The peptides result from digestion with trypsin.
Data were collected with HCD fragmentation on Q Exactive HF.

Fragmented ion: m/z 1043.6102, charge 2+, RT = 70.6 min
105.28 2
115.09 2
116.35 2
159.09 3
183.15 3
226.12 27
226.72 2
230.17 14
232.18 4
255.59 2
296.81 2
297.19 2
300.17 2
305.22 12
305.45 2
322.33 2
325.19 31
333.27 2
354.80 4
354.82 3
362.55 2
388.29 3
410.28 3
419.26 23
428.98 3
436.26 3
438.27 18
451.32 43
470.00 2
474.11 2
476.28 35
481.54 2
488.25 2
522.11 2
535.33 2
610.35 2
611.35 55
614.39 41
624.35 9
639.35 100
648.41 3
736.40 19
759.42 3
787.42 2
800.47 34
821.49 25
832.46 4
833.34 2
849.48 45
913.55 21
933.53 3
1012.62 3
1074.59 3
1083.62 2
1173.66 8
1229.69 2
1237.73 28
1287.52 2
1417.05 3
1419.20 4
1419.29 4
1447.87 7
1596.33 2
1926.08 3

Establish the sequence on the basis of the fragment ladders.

For precursor m/z 1043.6102 and charge 2+: neutral mass 2085.206 Da.

Starting from water plus a proton (19.018), the y series reads from the C-terminus:
y1 451.32: +432.30 = K(+304.21)
y2 614.39: +163.07 = Y
y3 800.47: +186.08 = W
y4 913.55: +113.08 = L/I
y5 1012.62: +99.07 = V
y7 1237.73: +225.11 = a gap that may be P + Q (this step gives no order)
y9 1447.87: +210.14 = a gap that may be L/I + P (this step gives no order)
Going from the last y ion to the whole peptide (MH+): 638.34 = a gap, left open

b ions in order from the N-terminus, measured from a proton (1.007):
b1 419.26: +418.25 = N with the terminal +304.21
b2 476.28: +57.02 = G
b3 639.35: +163.07 = Y
b4 736.40: +97.05 = P
b5 849.48: +113.08 = L/I
b7 1074.59: +225.11 = a gap that may be P + Q (this step gives no order)
b8 1173.66: +99.07 = V

Together the steps give [+304.2071]-NGYPL[225.11 Da]VLWYK[+304.2071], with each open stretch written as its mass. L stands for leucine or isoleucine, which have the same mass.

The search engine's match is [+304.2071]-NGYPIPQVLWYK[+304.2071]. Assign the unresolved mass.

225.11: PQ, 225.111 by calculation
Calculated mass 2085.191 Da; observed 2085.206 Da.

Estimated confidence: 0.99
Marked peaks: 159.09 -> imm(W), 226.12 -> internal-PQ, 300.17 -> internal-LW, 305.22 -> cleaved tag, 325.19 -> internal-PQV, 419.26 -> b1, 436.26 -> internal-PIPQ, 438.27 -> internal-IPQV, 451.32 -> y1, 476.28 -> b2, 535.33 -> internal-PIPQV, 611.35 -> a3, 614.39 -> y2, 624.35 -> internal-PQVLW, 639.35 -> b3, 648.41 -> internal-PIPQVL, 736.40 -> b4, 787.42 -> internal-PQVLWY, 800.47 -> y3, 821.49 -> a5, 832.46 -> b5-NH3, 849.48 -> b5, 913.55 -> y4, 1012.62 -> y5, 1074.59 -> b7, 1173.66 -> b8, 1237.73 -> y7, 1447.87 -> y9